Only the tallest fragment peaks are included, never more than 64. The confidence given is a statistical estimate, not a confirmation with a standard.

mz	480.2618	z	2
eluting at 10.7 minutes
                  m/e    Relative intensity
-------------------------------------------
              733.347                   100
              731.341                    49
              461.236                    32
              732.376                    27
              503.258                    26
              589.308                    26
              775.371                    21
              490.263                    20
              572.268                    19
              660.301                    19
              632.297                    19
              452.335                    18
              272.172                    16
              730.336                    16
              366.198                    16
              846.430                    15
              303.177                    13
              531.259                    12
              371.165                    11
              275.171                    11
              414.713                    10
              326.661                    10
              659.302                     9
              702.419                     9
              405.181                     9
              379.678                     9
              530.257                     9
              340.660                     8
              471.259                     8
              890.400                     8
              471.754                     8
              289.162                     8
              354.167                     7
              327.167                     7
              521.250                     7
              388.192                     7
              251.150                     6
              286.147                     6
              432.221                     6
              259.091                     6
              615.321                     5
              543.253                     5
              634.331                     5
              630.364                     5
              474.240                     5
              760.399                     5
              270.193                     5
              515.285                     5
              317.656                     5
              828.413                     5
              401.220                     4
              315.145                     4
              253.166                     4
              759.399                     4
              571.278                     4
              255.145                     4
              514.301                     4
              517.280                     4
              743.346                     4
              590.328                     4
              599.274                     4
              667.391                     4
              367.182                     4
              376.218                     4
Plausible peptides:
- LLTEAEQR (0.99)
Chemical formula: C40H70N12O15
Matched intensity: 27%
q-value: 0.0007
Organism: Myxococcus xanthus
Precursor neutral mass: 958.509 Da
Residues whose order the peaks leave open: Q7-R8
Marked peaks:
303.18	y2
432.22	y3
503.26	y4
632.30	y5
733.35	y6
846.43	y7
828.41	y7-18
414.71	y7-18^2
471.26	precursor-18^2
Apparently also in the isolation window: ADWQGEGAK, charge 2, m/z 481.22; its peaks: y3 275.17, y5 461.24, y7 775.37, y8 890.40

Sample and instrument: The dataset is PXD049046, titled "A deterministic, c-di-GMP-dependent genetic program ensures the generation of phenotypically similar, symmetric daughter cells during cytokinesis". The sample was obtained from Myxococcus xanthus. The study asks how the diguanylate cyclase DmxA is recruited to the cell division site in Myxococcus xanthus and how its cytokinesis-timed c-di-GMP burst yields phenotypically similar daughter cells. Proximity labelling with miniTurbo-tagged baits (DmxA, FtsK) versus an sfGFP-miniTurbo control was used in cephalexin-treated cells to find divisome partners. Recorded for this sample: material: cells; treatment: biotin 100 µM and cephalexin 35 µg/ml; time: 4 h; medium: 1% CTT liquid medium; extract: streptavidin enrichment of biotinylated proteins, on-bead tryptic digest. Protease: trypsin. Precursors were fragmented using HCD; instrument: Orbitrap Exploris 480.